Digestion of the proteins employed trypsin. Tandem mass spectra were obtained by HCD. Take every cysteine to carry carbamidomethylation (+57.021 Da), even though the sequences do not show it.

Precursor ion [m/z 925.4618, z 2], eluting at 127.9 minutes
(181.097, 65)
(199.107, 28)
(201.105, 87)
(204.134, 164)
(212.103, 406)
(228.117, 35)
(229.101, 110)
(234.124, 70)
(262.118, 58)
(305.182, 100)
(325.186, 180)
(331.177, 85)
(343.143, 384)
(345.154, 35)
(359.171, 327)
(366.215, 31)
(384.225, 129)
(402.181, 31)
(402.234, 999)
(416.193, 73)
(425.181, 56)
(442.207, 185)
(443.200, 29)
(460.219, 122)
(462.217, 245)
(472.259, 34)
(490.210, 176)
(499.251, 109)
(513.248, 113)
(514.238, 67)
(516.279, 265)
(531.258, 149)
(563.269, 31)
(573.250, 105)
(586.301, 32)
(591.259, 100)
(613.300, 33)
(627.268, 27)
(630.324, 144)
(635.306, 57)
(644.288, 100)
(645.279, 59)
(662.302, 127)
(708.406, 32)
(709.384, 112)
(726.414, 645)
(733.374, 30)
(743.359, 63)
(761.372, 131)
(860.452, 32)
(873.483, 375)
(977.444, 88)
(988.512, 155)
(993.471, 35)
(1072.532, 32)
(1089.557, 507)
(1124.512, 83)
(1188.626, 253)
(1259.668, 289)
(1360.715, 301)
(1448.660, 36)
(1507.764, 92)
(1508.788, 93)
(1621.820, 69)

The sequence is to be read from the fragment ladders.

Precursor (2+) at m/z 925.4618: neutral mass 1848.909 Da.

Start at 19.018 (water plus a proton) and follow the y series from the C-terminus:
y2 204.134: +185.116 = a mass that would fit G + K
y3 305.182: +101.048 = T
y4 402.234: +97.052 = P
y5 516.279: +114.045 = N
y7 726.414: +210.135 = a mass that would fit L/I + P
y8 873.483: +147.069 = F
y9 988.512: +115.029 = D
y10 1089.557: +101.045 = T
y11 1188.626: +99.069 = V
y12 1259.668: +71.042 = A
y13 1360.715: +101.047 = T
y14 1507.764: +147.049 = F
y15 1621.820: +114.056 = N
How far from the last y ion to MH+? 228.10 = a mass that would fit D + L/I, or E + V, or M + P, or N + N

b ions read from the N-terminal end; the starting point is a proton (1.007):
b2 229.101: +228.094 = a mass that would fit D + L/I, or E + V, or M + P, or N + N
b3 343.143: +114.042 = N
b4 490.210: +147.067 = F
b5 591.259: +101.049 = T
b6 662.302: +71.043 = A
b7 761.372: +99.070 = V
b9 977.444: +216.072 = a mass that would fit D + T, or E + S
b10 1124.512: +147.068 = F

Partial sequence: [gap 228.094]NFTAVTDF[gap 210.135]NPT[gap 185.116].

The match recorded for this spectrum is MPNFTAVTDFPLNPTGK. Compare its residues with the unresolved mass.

MP accounts for the 228.094 gap (calc. 228.093).
PL accounts for the 210.135 gap (calc. 210.137).
GK accounts for the 185.116 gap (calc. 185.116).
Calculated mass 1848.908 Da; observed 1848.909 Da.

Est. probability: 0.99
Fragment matches:
- 181.097: int PT-H2O
- 199.107: int PT
- 201.105: a2
- 204.134: y2
- 212.103: int PN
- 229.101: b2
- 234.124: int NF-CO
- 262.118: int NF
- 305.182: y3
- 325.186: int PLN
- 343.143: b3
- 359.171: int PNF
- 384.225: y4-H2O
- 402.234: y4
- 460.219: int PNFT
- 462.217: a4
- 490.210: b4
- 499.251: y5-NH3
- 516.279: y5
- 531.258: int PNFTA
- 573.250: b5-H2O
- 586.301: y11-NH3^2
- 591.259: b5
- 630.324: int PNFTAV
- 644.288: b6-H2O
- 645.279: b6-NH3
- 662.302: b6
- 708.406: y7-H2O
- 709.384: y7-NH3
- 726.414: y7
- 733.374: a7
- 743.359: b7-H2O
- 761.372: b7
- 873.483: y8
- 977.444: b9
- 988.512: y9
- 1072.532: y10-NH3
- 1089.557: y10
- 1124.512: b10
- 1188.626: y11
- 1259.668: y12
- 1360.715: y13
- 1507.764: y14
- 1621.820: y15